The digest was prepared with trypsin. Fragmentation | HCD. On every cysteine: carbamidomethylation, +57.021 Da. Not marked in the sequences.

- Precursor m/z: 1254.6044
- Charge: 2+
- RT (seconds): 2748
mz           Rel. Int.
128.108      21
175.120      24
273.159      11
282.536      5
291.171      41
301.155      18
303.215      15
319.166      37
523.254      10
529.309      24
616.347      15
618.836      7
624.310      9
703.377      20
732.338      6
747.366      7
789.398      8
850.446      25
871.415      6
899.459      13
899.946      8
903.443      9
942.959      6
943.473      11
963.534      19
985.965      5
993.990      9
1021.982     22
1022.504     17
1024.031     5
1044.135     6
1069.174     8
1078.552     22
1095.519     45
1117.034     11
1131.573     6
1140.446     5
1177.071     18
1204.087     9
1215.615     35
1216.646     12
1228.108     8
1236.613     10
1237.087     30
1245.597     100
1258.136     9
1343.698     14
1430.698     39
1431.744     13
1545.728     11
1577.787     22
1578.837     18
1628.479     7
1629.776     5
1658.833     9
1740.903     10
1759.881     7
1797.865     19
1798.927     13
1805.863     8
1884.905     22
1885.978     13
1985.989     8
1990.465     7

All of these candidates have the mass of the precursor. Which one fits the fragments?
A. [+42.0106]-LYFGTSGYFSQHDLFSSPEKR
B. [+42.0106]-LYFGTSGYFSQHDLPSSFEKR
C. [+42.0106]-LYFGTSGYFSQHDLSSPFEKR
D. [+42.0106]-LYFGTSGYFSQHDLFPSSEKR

A

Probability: 0.99
Fragment ions:
1245.597: parent-H2O++
1095.519: y19++
291.171: a2
1430.698: y12
319.166: b2
1215.615: y10
850.446: y7
529.309: y4
175.120: y1
1884.905: y16
1078.552: y9
1577.787: y13
1021.982: y18++
128.108: a1
703.377: y6
1797.865: y15
963.534: y8
301.155: b2-H2O
1177.071: y20++
616.347: y5
303.215: y2
1343.698: y11
523.254: b4
624.310: b5
789.398: y13++
942.959: y16++